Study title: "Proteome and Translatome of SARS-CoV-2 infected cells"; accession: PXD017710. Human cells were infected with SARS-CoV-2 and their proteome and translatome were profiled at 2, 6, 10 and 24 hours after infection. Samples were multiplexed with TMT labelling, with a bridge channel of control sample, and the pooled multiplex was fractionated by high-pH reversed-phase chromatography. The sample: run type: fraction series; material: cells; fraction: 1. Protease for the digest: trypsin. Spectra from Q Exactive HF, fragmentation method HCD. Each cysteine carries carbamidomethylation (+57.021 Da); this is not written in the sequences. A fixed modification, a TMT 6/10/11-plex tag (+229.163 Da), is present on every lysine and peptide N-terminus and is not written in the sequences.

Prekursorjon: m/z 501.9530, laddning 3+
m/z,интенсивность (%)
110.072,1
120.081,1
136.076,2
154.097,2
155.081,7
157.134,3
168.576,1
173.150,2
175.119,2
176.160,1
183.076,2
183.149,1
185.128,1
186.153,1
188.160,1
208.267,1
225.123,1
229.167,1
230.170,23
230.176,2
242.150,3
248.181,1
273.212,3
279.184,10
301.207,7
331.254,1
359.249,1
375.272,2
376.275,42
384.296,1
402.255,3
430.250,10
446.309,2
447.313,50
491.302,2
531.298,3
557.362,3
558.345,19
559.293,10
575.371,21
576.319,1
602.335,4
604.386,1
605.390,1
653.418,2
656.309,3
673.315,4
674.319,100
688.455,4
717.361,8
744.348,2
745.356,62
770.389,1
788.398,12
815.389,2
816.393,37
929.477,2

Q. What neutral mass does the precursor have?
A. Result 1502.837 Da; calc: (m/z − 1.00728) × 3.

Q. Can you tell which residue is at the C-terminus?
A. Lysine, K.

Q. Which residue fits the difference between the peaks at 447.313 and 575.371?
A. Subtraction gives 128.058, which matches the residue mass of glutamine (Q) (128.059).

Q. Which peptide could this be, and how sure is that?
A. AEEDAALQAK, probability 99%

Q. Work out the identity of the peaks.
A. 157.134 = internal AL-CO | 185.128 = internal AL | 230.170 = whole tag | 242.150 = internal LQ | 273.212 = a1 | 301.207 = b1 | 359.249 = y1-NH3 | 376.275 = y1 | 402.255 = a2 | 430.250 = b2 | 447.313 = y2 | 531.298 = a3 | 557.362 = y3-H2O | 558.345 = y3-NH3 | 559.293 = b3 | 575.371 = y3 | 656.309 = b4-H2O | 674.319 = b4 | 688.455 = y4 | 717.361 = a5 | 745.356 = b5 | 788.398 = a6 | 816.393 = b6 | 929.477 = b7

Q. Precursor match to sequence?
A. Calculated m/z: 501.9521; error: +1.7 ppm.

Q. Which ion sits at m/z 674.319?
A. You are looking at b4 at m/z 674.319, which corresponds to the first 4 residues (AEED), charge 1+.

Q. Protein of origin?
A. Treacle protein (TCOF1, Q13428), residues 65 to 74.

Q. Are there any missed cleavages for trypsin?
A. Missed sites: 0.